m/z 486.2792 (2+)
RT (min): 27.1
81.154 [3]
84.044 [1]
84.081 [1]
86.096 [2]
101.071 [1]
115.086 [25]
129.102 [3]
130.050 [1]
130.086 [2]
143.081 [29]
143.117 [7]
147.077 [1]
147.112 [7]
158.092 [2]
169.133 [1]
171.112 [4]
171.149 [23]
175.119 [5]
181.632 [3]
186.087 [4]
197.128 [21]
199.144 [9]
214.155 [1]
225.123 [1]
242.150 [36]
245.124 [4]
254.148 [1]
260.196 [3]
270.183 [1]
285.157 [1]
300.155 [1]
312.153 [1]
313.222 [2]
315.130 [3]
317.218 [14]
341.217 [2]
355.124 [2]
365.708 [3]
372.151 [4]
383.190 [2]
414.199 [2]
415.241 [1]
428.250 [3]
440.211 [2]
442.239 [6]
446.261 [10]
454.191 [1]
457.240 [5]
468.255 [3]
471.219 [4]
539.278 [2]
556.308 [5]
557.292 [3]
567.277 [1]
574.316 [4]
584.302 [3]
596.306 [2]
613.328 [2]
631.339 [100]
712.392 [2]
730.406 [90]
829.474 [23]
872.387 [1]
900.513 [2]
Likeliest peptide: AAVVGQEGIK (almost certain)
Formula: C42H74N12O14
Monoisotopic mass: 970.5447 Da
Mass error: -0.9 ppm
Explained intensity: 85%
Cleavages seen: 9 of 9
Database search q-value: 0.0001
Observed mass: 970.544 Da
Termini: one end was not made by the enzyme
Fragment annotation:
ion	m/z
Imm-E-H2O	84.044
Imm-K-NH3	84.081
Imm-L/I	86.096
Imm-Q	101.071
a2	115.086
y1-H2O	129.102
y1-NH3	130.086
b2	143.081
int AV-CO	143.117
y1	147.112
int GQ-CO	158.092
int AV	171.112
int VV-CO	171.149
int GQ	186.087
int VV	199.144
a3	214.155
b3	242.150
y2	260.196
int AVV	270.183
int VGQ	285.157
int EGI	300.155
a4	313.222
int GQE	315.130
y3	317.218
b4	341.217
y7 2+	365.708
int GQEG	372.151
int VGQE	414.199
y8 2+	415.241
y4-H2O	428.250
y4	446.261
y5-H2O	556.308
y5-NH3	557.292
y5	574.316
y6-H2O	613.328
y6	631.339
y7-H2O	712.392
y7	730.406
y8	829.474
y9	900.513

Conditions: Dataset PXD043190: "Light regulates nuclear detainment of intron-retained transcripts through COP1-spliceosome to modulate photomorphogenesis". The specimen is from Arabidopsis thaliana. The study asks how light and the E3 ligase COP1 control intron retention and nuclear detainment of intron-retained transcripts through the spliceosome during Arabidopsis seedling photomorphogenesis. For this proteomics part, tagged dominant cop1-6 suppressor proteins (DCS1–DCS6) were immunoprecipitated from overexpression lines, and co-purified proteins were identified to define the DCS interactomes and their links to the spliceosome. Conditions of this sample: genotype: DCS1 overexpression (YFP tag); treatment: immunoprecipitation bait DCS1 (YFP tag). The digest was prepared with trypsin. Recorded with HCD fragmentation (instrument: Orbitrap Fusion).